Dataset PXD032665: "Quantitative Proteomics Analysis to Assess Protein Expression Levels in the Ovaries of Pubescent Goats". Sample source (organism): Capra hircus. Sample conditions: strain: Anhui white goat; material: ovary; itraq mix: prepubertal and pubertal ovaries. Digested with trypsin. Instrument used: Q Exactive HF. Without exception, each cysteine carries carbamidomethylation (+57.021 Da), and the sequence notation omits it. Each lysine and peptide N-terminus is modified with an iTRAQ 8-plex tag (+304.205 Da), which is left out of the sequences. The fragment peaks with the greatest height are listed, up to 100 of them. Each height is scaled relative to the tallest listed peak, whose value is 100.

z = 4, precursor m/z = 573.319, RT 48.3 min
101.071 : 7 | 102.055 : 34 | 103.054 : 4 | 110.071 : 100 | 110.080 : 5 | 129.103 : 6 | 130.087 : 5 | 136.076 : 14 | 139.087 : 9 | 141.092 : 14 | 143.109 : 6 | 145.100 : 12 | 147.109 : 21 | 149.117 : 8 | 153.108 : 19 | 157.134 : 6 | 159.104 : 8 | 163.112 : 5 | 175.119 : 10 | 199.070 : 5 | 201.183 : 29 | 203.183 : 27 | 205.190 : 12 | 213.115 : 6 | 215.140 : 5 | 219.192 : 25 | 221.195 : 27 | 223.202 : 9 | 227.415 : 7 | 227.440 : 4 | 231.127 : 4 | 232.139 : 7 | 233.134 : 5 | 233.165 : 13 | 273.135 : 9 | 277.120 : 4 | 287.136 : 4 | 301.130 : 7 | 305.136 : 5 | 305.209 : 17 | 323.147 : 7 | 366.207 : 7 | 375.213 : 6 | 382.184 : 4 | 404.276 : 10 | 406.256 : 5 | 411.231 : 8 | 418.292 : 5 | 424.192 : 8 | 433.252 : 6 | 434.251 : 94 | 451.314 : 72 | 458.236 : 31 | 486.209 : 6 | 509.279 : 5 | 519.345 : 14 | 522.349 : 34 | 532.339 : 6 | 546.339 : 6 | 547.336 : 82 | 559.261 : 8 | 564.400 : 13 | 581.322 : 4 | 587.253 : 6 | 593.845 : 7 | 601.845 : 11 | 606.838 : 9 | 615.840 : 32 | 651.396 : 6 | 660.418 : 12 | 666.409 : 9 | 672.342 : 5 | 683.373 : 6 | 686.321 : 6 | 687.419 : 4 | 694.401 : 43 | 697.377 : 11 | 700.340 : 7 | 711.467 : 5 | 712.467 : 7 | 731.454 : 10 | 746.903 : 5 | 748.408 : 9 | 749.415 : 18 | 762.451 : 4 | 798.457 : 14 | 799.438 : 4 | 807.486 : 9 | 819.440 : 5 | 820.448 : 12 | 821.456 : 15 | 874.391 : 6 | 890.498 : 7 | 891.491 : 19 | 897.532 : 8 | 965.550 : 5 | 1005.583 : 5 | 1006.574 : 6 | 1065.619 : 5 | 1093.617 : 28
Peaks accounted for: {"Q immonium": 101.071, "E immonium": 102.055, "H immonium": 110.071, "Y immonium": 136.076, "cleaved tag": 305.209, "internal GQH": 323.147, "a1": 406.256, "internal TGQH": 424.192, "b1": 434.251, "y1": 451.314, "internal GQHY": 486.209, "a2": 519.345, "y2": 522.349, "b2": 547.336, "b8-H2O++": 606.838, "b8++": 615.840, "y3": 651.396, "a3": 666.409, "b3": 694.401, "b9++": 697.377, "b10++": 746.903, "y4": 798.457, "b4": 807.486, "b11++": 820.448, "y5": 897.532, "b6": 965.550, "a7": 1065.619, "b7": 1093.617}
Putative IDs:
1. ELFLTGQHYVFEAK - 0.99
Modifications: only the fixed ones | Elemental formula: C94[13C]14H164N24[15N]2O28 | Calculated monoisotopic mass: 2289.2619 Da | Intensity explained: 51% | Bonds covered: 12 of 13 | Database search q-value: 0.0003 | Order not fixed by the main ion series: T5-G6
Likely co-fragmented peptide: VGASEAALFLK [z=3] - b3 532.339, y2 564.400, y3 711.467, b5 748.408, b6 819.440